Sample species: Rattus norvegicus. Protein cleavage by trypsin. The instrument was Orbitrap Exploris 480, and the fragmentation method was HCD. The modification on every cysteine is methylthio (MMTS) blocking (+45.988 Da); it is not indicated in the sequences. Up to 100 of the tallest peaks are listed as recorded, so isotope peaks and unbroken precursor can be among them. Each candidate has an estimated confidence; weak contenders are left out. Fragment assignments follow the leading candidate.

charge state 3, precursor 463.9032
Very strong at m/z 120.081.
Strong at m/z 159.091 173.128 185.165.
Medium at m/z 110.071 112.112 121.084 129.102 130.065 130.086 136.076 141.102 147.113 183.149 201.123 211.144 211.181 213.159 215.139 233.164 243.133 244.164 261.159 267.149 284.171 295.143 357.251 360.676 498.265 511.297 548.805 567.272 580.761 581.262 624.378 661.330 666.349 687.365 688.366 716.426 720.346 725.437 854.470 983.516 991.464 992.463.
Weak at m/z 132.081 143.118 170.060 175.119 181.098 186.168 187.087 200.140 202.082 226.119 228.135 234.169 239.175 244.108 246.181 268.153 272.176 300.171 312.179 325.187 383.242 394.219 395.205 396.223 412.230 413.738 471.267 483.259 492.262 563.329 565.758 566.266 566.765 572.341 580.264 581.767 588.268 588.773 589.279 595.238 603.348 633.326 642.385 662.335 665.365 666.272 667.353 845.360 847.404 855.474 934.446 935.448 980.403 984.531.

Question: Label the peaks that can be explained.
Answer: 147.113 y1, 246.181 y2, 383.242 y3, 498.265 y4, 661.330 y5, 847.404 y6, 934.446 y7, 991.464 y8, 589.279 y9²⁺, 213.159 b2, 129.102 y1-H2O, 130.086 y1-NH3, 580.264 y9-H2O²⁺, 580.761 y9-NH3²⁺, 185.165 a2, 110.071 H immonium, 136.076 Y immonium, 159.091 W immonium, 186.168 a2+i, 581.262 y9-NH3²⁺+i, 581.767 y9-NH3²⁺+2i, 662.335 y5+i, 935.448 y7+i, 992.463 y8+i

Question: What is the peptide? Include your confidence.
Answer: VLWGSWYDHVK 99%
Likely interfering peptide: FFLEETLVQHK (3+), giving 284.171 y2, 295.143 b2, 412.230 y3, 511.297 y4, 854.470 y7, 983.516 y8